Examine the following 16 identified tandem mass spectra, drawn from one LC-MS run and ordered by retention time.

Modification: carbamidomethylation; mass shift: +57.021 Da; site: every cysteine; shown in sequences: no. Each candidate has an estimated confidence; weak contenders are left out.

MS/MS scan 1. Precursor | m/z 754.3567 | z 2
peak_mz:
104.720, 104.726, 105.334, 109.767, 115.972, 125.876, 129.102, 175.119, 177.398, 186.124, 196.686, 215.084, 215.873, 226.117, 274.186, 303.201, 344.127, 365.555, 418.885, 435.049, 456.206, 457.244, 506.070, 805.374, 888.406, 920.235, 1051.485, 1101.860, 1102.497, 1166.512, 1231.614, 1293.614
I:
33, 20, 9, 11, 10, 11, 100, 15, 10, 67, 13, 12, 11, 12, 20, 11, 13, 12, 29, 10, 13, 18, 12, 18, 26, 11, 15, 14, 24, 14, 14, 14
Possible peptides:
- NVKDVM[Oxidation]GTEDEVR | 90%
Precursor error: +0.3 ppm
Peak annotations: {"186.124": "a2", "888.406": "y8-CH4SO", "274.186": "y2", "805.374": "y7", "457.244": "b4", "175.119": "y1", "1051.485": "y9", "1166.512": "y10"}

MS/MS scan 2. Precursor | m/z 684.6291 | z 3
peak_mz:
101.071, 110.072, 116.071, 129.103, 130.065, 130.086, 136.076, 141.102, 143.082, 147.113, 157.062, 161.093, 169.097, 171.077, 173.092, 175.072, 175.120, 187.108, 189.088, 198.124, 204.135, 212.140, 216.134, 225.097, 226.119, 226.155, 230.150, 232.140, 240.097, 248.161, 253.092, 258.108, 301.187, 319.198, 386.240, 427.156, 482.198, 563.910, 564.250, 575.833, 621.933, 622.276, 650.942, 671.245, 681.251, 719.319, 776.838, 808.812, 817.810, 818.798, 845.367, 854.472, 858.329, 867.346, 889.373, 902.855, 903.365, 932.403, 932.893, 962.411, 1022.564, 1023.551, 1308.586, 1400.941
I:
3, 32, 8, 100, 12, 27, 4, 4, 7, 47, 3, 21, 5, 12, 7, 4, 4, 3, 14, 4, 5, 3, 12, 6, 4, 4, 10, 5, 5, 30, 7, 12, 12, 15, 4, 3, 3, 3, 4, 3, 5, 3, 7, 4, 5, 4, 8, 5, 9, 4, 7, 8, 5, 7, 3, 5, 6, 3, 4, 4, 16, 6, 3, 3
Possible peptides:
- TSSSHDEGCERDWSVATK | 99%
Precursor error: +0.2 ppm
Peak annotations: {"129.103": "y1-H2O", "147.113": "y1", "110.072": "immonium H", "248.161": "y2", "130.086": "y1-NH3", "161.093": "a2", "319.198": "y3", "189.088": "b2", "301.187": "y3-H2O", "258.108": "b3-H2O", "171.077": "b2-H2O", "230.150": "y2-H2O", "817.810": "b14++", "776.838": "y13++", "116.071": "y2-NH3++", "173.092": "int AT", "867.346": "b15++", "845.367": "y14++", "253.092": "int HD", "650.942": "y17+++", "225.097": "int SH", "169.097": "int SV-H2O", "621.933": "y16+++", "681.251": "b12++", "902.855": "b16++", "808.812": "b14-H2O++", "719.319": "y12++", "175.072": "int SS", "187.108": "int SV", "482.198": "b5-H2O", "157.062": "int SS-H2O", "427.156": "int SSHD", "932.403": "y16++"}

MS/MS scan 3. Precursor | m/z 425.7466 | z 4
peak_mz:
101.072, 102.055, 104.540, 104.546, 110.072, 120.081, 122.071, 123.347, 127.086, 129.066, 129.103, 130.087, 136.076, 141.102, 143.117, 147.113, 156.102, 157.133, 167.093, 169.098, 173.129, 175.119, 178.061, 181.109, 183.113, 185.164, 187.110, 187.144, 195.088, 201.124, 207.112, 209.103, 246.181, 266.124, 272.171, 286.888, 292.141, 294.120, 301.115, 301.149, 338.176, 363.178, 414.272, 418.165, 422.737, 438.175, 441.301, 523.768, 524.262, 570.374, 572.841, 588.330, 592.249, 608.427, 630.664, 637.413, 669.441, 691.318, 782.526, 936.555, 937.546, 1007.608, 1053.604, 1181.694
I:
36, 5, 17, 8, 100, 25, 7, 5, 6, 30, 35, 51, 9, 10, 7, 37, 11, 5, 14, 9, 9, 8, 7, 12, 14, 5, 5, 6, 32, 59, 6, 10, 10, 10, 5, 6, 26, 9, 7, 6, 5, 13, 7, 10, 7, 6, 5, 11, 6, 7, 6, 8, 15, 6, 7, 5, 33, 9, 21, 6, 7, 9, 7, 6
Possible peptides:
- GAVPGHAGGDVIVRPAVK | 99%
Precursor error: +2.6 ppm
Peak annotations: {"110.072": "immonium H", "130.087": "y1-NH3", "147.113": "y1", "101.072": "a2", "129.103": "y1-H2O", "669.441": "y6", "129.066": "b2", "292.141": "int PGH", "782.526": "y7", "363.178": "int PGHA", "246.181": "y2", "266.124": "int GHA", "301.115": "int AGGD", "570.374": "y5", "414.272": "y4", "1181.694": "y12", "441.301": "y8++"}

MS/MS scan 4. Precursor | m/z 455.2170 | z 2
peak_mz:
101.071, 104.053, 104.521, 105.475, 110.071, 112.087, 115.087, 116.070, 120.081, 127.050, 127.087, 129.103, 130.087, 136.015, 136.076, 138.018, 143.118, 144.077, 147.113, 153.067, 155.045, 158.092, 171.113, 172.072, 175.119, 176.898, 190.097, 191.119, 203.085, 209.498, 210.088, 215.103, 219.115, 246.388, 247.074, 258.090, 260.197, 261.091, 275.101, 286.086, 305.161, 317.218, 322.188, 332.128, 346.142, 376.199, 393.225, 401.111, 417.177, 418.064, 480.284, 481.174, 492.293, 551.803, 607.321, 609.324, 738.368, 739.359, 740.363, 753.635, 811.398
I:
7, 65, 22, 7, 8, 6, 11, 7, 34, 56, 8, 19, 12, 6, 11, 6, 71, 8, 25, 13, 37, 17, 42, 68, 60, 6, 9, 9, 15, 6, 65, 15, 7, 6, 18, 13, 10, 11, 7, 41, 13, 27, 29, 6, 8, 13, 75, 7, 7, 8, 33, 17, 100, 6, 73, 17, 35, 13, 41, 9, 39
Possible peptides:
- GNMDVAFR | 99%
Precursor error: +2.2 ppm
Peak annotations: {"492.293": "y4", "393.225": "y3", "607.321": "y5", "172.072": "b2", "104.053": "immonium M", "175.119": "y1", "286.086": "b3-NH3", "155.045": "b2-NH3", "738.368": "y6", "120.081": "immonium F", "322.188": "y2", "247.074": "int MD", "158.092": "y1-NH3", "215.103": "int DV", "305.161": "y2-NH3", "376.199": "y3-NH3", "191.119": "int AF-CO", "144.077": "a2", "346.142": "int MDV", "401.111": "b4-NH3", "219.115": "int AF", "112.087": "immonium R-NH3"}
Probable second peptide in the scan: VAMEYGIK, charge 2, m/z 455.74; its peaks: y1 147.113, b2 171.113, y2 260.197, y3 317.218, y4 480.284, y5 609.324, y6 740.363, y7 811.398

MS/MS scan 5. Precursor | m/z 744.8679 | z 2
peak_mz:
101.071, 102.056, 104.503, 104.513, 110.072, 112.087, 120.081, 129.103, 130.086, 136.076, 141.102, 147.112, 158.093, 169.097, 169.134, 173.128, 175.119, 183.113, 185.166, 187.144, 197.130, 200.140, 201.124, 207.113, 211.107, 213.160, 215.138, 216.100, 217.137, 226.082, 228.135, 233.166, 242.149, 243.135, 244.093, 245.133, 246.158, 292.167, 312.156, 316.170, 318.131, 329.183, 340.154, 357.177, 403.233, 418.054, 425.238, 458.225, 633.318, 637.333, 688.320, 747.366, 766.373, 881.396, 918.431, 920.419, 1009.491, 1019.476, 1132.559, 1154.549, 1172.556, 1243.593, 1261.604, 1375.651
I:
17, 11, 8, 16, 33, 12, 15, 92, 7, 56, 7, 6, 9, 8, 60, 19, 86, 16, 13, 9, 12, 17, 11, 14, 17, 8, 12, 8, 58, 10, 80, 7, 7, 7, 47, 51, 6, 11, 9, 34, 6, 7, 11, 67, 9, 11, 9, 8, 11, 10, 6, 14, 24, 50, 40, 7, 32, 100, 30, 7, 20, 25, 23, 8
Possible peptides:
- INEITGNNTELDR | 99%
Precursor error: -0.2 ppm
Peak annotations: {"1019.476": "y9", "175.119": "y1", "228.135": "b2", "357.177": "b3", "918.431": "y8", "1132.559": "y10", "1243.593": "y11-H2O", "1261.604": "y11", "200.140": "a2", "211.107": "b2-NH3", "747.366": "y6", "112.087": "immonium R-NH3", "633.318": "y5", "102.056": "immonium E", "340.154": "b3-NH3", "403.233": "y3", "158.093": "y1-NH3", "1375.651": "y12", "458.225": "int NEIT", "329.183": "a3", "688.320": "y12++"}

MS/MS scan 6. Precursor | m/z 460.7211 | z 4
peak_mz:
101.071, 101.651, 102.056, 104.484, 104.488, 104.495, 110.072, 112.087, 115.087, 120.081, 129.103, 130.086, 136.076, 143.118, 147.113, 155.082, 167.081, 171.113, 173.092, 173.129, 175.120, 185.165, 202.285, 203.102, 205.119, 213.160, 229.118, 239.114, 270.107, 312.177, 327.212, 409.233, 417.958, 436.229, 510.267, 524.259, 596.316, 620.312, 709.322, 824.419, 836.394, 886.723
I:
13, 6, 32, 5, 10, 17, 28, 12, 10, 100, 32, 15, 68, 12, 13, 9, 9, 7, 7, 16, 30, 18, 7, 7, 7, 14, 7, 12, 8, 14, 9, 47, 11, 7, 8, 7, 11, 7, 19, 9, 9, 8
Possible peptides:
- EEGLRPGDVEAYDPHR | 90%
Precursor error: +0.3 ppm
Peak annotations: {"136.076": "immonium Y", "409.233": "y3", "102.056": "a1", "175.120": "y1", "110.072": "immonium H", "312.177": "y2", "112.087": "immonium R-NH3", "327.212": "int GLR", "836.394": "b8-H2O", "270.107": "int PGD", "524.259": "y4", "205.119": "y3++"}

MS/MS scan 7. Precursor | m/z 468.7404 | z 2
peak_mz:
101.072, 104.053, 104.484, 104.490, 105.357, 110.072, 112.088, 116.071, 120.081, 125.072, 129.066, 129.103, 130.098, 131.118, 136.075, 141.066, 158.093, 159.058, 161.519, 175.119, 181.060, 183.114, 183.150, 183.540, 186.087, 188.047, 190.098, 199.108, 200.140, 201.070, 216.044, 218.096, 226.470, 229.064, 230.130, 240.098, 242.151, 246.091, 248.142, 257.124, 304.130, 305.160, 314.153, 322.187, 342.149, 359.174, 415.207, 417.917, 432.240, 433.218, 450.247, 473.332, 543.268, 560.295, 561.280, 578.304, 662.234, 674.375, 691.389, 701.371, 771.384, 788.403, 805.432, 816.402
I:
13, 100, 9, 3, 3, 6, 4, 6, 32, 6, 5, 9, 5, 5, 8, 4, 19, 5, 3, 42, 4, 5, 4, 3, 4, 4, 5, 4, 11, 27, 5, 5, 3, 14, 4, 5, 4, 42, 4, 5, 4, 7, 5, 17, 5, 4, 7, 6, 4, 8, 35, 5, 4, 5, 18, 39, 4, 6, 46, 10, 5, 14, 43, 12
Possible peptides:
- MNLQQFR | 99%
Precursor error: +1.6 ppm
Peak annotations: {"104.053": "immonium M", "691.389": "y5", "805.432": "y6", "175.119": "y1", "246.091": "b2", "578.304": "y4", "450.247": "y3", "120.081": "immonium F", "158.093": "y1-NH3", "561.280": "y4-NH3", "322.187": "y2", "788.403": "y6-NH3", "229.064": "b2-NH3", "101.072": "immonium Q", "433.218": "y3-NH3", "305.160": "y2-NH3", "560.295": "y4-H2O", "342.149": "b3-NH3", "218.096": "a2", "257.124": "int QQ", "112.088": "immonium R-NH3", "242.151": "int LQ", "359.174": "b3"}

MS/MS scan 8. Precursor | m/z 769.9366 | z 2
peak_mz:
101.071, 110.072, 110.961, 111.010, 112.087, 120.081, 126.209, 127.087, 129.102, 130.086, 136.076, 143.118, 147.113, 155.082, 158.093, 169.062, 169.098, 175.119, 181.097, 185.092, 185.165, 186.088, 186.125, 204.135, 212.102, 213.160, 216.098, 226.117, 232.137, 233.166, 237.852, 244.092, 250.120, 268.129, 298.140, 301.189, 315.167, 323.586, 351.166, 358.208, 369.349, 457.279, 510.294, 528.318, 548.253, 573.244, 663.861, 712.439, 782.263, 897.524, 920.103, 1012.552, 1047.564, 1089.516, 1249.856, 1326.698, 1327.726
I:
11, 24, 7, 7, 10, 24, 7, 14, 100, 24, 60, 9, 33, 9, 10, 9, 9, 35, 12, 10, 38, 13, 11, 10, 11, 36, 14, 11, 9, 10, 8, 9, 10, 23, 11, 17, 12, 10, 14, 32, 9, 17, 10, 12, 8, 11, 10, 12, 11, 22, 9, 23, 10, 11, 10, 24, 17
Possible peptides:
- VLTGGVDANALQRPK | 90%
Precursor error: +0.7 ppm
Peak annotations: {"129.102": "y1-H2O", "185.165": "a2", "213.160": "b2", "147.113": "y1", "130.086": "y1-NH3", "1326.698": "y13", "1012.552": "y9", "897.524": "y8", "216.098": "int TGG", "315.167": "int TGGV", "528.318": "y4", "712.439": "y6", "101.071": "immonium Q", "663.861": "y13++", "112.087": "immonium R-NH3"}

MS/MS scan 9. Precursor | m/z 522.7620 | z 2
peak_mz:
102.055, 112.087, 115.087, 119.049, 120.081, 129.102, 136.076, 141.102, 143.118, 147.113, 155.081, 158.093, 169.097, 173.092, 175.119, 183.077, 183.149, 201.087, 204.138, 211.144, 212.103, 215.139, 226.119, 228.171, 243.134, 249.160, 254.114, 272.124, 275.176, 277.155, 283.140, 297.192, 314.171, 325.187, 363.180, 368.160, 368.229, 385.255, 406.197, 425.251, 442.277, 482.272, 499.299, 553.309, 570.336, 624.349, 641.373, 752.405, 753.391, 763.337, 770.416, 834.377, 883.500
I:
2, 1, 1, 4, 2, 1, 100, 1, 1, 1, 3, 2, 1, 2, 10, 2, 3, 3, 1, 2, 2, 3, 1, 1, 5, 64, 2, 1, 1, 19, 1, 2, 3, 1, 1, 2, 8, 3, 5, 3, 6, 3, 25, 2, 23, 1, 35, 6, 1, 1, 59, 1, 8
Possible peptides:
- IPAGIDDGMR | 90%
Precursor error: +2.4 ppm
Peak annotations: {"175.119": "y1", "183.149": "a2", "211.144": "b2", "158.093": "y1-NH3", "834.377": "y8", "112.087": "immonium R-NH3", "763.337": "y7", "363.180": "y3"}

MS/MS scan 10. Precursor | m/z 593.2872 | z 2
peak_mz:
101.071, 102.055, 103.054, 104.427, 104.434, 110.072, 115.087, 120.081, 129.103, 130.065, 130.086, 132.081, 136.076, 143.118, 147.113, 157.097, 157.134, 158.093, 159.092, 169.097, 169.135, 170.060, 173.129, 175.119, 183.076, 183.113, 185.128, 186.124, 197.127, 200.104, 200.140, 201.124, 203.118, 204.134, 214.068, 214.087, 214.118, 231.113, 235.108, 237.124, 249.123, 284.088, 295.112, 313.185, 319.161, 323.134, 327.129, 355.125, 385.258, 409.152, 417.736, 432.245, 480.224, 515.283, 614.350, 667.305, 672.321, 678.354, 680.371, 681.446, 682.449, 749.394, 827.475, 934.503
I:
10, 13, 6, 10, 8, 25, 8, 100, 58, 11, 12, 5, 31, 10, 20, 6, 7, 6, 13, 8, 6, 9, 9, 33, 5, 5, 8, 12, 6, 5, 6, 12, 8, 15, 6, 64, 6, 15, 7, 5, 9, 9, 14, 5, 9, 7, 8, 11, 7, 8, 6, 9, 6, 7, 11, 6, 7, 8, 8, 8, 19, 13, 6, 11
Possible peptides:
- FM[Oxidation]NVVM[Oxidation]LDGK | 99%
Precursor error: +2.4 ppm
Peak annotations: {"120.081": "immonium F", "129.103": "y1-H2O", "147.113": "y1", "204.134": "y2", "231.113": "b2-CH4SO", "295.112": "b2", "130.086": "y1-NH3", "186.124": "y2-H2O", "614.350": "y6-CH4SO", "319.161": "y3", "432.245": "y4", "678.354": "y6", "409.152": "b3", "515.283": "y5-CH4SO", "313.185": "int NVV"}

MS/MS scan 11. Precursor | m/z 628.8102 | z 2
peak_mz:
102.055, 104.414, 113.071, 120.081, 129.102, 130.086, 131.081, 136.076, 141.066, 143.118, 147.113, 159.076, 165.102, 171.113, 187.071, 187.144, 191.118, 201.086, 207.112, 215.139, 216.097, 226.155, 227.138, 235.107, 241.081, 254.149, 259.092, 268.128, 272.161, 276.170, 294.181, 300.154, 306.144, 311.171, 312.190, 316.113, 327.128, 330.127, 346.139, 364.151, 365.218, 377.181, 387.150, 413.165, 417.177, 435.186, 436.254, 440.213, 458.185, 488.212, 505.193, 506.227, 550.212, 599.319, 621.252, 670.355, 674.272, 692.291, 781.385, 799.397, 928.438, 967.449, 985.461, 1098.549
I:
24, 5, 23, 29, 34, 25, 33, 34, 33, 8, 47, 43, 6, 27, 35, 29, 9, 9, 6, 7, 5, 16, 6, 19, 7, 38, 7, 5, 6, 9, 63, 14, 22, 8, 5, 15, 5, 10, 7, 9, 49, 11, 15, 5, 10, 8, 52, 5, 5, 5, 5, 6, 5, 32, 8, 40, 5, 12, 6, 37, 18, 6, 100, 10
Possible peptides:
- GTLGEEAYAAFK | 99%
Precursor error: -2.1 ppm
Peak annotations: {"985.461": "y9", "294.181": "y2", "436.254": "y4", "365.218": "y3", "147.113": "y1", "159.076": "b2", "670.355": "y6", "254.149": "b3-H2O", "799.397": "y7", "187.071": "int GE", "129.102": "y1-H2O", "136.076": "immonium Y", "141.066": "b2-H2O", "131.081": "a2", "599.319": "y5", "120.081": "immonium F", "187.144": "int TL-CO", "171.113": "int LG", "130.086": "y1-NH3", "102.055": "immonium E", "306.144": "int AYA", "235.107": "int AY", "928.438": "y8", "316.113": "int GEE", "387.150": "int GEEA", "300.154": "int LGE", "377.181": "int AYAA", "1098.549": "y10", "330.127": "int EEA", "276.170": "y2-H2O", "201.086": "int EA", "364.151": "int EAY", "143.118": "int LG-CO", "435.186": "int EAYA", "311.171": "b4-H2O", "346.139": "int EAY-H2O", "215.139": "int TL", "241.081": "int EE-H2O", "259.092": "int EE", "207.112": "int AY-CO", "967.449": "y9-H2O", "781.385": "y7-H2O", "272.161": "b3", "440.213": "b5-H2O"}

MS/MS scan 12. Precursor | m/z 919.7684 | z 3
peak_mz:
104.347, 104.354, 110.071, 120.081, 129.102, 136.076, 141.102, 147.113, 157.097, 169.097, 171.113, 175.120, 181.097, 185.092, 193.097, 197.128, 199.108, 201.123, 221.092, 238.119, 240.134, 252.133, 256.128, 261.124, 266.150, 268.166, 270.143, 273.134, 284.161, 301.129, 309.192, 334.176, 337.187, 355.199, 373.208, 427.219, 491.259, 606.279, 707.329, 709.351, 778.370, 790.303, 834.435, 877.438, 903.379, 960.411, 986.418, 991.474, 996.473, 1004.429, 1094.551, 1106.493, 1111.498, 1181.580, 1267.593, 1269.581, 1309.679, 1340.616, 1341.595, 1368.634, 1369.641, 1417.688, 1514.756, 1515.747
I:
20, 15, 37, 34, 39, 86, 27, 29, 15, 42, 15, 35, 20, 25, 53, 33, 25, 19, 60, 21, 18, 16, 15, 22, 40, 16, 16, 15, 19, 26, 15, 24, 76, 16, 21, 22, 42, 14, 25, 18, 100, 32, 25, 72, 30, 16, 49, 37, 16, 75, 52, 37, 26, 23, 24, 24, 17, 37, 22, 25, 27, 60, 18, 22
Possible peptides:
- HYGDTTDITPPAAPTIDNVATDATSGR | 99%
Precursor error: -2.0 ppm
Peak annotations: {"778.370": "y8", "136.076": "immonium Y", "337.187": "int PPAA", "1004.429": "b9", "877.438": "y9", "221.092": "int YG", "1417.688": "y14", "193.097": "int YG-CO", "986.418": "b9-H2O", "169.097": "int PA", "491.259": "y5", "266.150": "int PPA", "1340.616": "b13", "110.071": "immonium H", "991.474": "y10", "1106.493": "y11", "175.120": "y1", "790.303": "b7", "903.379": "b8", "141.102": "int PA-CO", "301.129": "b2", "707.329": "y7", "199.108": "int TP", "1269.581": "b12", "427.219": "int DITP", "181.097": "int TP-H2O", "709.351": "y14++", "240.134": "int PAA", "252.133": "int APT-H2O", "270.143": "int APT", "273.134": "a2", "171.113": "int VA", "606.279": "y6"}

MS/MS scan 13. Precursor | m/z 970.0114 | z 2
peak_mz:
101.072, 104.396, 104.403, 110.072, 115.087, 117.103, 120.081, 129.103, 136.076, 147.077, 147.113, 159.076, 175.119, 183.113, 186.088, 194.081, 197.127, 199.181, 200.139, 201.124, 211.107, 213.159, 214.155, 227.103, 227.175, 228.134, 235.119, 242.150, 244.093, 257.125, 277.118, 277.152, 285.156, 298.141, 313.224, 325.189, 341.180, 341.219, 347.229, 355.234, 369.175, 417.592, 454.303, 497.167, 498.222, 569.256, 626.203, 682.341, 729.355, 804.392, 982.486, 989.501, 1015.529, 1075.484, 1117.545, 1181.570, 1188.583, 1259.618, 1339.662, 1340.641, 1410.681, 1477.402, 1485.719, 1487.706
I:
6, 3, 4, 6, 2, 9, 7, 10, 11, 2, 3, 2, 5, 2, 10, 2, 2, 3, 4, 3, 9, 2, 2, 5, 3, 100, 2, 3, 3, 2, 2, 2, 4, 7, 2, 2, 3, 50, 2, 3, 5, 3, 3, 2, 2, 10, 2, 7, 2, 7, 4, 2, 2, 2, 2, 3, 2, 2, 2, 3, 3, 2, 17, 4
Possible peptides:
- VQILPEAAEAIKGDAQSAAG | 90%
Precursor error: +1.3 ppm
Peak annotations: {"228.134": "b2", "341.219": "b3", "1485.719": "y16", "569.256": "int PEAAEA", "211.107": "b2-NH3", "804.392": "y9", "298.141": "int PEA", "101.072": "immonium Q", "227.103": "int PE", "369.175": "int PEAA", "200.139": "a2", "199.181": "int IL-CO", "227.175": "int IL", "242.150": "int QI", "244.093": "int GDA", "355.234": "int QIL", "454.303": "b4", "1188.583": "y13", "147.077": "y2", "214.155": "int QI-CO", "313.224": "a3", "1259.618": "y14", "159.076": "int SA", "1117.545": "y12", "498.222": "int PEAAE"}

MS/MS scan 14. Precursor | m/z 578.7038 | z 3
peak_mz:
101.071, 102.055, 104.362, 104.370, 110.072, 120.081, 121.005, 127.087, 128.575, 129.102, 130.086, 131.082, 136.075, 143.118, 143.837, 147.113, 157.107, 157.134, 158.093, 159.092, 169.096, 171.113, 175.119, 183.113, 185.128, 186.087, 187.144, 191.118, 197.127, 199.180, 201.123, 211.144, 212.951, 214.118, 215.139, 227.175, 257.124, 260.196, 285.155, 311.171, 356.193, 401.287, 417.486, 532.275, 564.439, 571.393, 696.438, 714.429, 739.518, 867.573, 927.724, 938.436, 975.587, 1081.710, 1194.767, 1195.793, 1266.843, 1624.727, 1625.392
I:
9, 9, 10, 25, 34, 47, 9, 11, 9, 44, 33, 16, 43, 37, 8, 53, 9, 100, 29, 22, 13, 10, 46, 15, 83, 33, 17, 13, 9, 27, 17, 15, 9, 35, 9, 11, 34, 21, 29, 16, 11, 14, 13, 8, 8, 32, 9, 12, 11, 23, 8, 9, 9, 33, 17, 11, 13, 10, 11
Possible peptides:
- LAVNAALTLQRPLLIK | 90%
Precursor error: -1.8 ppm
Peak annotations: {"157.134": "a2", "185.128": "b2", "147.113": "y1", "129.102": "y1-H2O", "257.124": "int NAA", "1081.710": "y9", "130.086": "y1-NH3", "285.155": "int AVN", "867.573": "y7", "260.196": "y2", "187.144": "y3++", "356.193": "int AVNA", "739.518": "y6", "101.071": "immonium Q"}

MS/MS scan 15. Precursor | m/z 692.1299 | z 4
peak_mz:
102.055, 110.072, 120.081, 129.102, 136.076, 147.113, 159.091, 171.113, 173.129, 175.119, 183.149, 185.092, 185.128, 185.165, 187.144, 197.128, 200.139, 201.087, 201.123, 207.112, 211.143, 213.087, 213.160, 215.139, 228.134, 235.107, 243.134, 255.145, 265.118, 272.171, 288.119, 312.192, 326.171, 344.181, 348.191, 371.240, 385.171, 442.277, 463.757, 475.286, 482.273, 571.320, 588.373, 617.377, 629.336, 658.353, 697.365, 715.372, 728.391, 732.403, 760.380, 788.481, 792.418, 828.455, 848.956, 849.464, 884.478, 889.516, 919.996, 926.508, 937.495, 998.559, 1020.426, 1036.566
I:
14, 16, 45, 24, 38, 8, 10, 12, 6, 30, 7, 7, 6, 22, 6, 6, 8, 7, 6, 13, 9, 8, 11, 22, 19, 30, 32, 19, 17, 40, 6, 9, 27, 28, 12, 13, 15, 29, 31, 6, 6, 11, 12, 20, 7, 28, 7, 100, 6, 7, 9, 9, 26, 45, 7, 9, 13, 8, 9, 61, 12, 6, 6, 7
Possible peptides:
- KPNAAFMKPLTPSAELAAVIGSEAVPR | 99%
Precursor error: -1.5 ppm
Peak annotations: {"715.372": "y7", "120.081": "immonium F", "828.455": "y8", "272.171": "y2", "243.134": "int EL", "175.119": "y1", "442.277": "y4", "658.353": "y6", "792.418": "b15++", "185.165": "int VI-CO", "215.139": "int LT", "255.145": "y2-NH3", "385.171": "int PSAE", "102.055": "immonium E", "884.478": "b17++", "371.240": "y3", "171.113": "int AV", "571.320": "y5", "213.160": "int VI", "849.464": "b16++ iso1", "211.143": "int PL", "760.380": "b7", "312.192": "int PLT", "919.996": "b18++", "183.149": "int PL-CO", "732.403": "b22+++", "697.365": "y7-H2O", "185.092": "int PS", "201.087": "int AE", "848.956": "b16++", "629.336": "b6", "197.128": "int VP", "288.119": "int SAE", "185.128": "int LA", "187.144": "int LT-CO", "998.559": "y10", "482.273": "b5"}

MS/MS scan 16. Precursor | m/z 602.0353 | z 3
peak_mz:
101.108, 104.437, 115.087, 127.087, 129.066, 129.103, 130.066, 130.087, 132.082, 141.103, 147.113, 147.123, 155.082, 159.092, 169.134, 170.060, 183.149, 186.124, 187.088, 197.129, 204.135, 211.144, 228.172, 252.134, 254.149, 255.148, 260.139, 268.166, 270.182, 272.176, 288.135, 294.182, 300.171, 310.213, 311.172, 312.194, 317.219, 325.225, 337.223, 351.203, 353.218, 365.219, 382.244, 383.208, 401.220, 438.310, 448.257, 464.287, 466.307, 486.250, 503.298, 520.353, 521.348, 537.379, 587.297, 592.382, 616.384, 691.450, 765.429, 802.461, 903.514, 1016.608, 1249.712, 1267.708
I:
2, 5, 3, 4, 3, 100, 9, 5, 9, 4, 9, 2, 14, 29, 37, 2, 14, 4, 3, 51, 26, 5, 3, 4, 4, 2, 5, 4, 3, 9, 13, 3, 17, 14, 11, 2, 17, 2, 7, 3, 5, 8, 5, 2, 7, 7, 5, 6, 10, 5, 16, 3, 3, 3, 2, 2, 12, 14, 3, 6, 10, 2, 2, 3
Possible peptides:
- VKPVIPGPLTWLWLGK | 99%
Precursor error: +1.6 ppm
Peak annotations: {"129.103": "y1-H2O", "159.092": "immonium W", "204.135": "y2", "317.219": "y3", "503.298": "y4", "310.213": "int PVI", "691.450": "b7", "616.384": "y5", "903.514": "y7", "147.113": "y1", "365.219": "int IPGP", "401.220": "int LTW", "337.223": "b7-H2O++", "438.310": "int KPVI", "464.287": "int PVIPG", "802.461": "y6", "211.144": "b2-NH3", "130.087": "y1-NH3", "486.250": "int WLW", "186.124": "y2-H2O", "268.166": "int IPG", "252.134": "int PGP", "228.172": "b2", "520.353": "b5-NH3", "294.182": "int PLT-H2O", "1267.708": "y11", "537.379": "b5", "1016.608": "y8", "1249.712": "y11-H2O", "325.225": "b3", "101.108": "immonium K", "312.194": "int PLT", "587.297": "int TWLW", "383.208": "int LTW-H2O"}

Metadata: Sample from Bordetella bronchiseptica. Sample conditions: material: cells; medium: Stainer-Scholte medium. Digest: trypsin. The measurements were made on Q Exactive.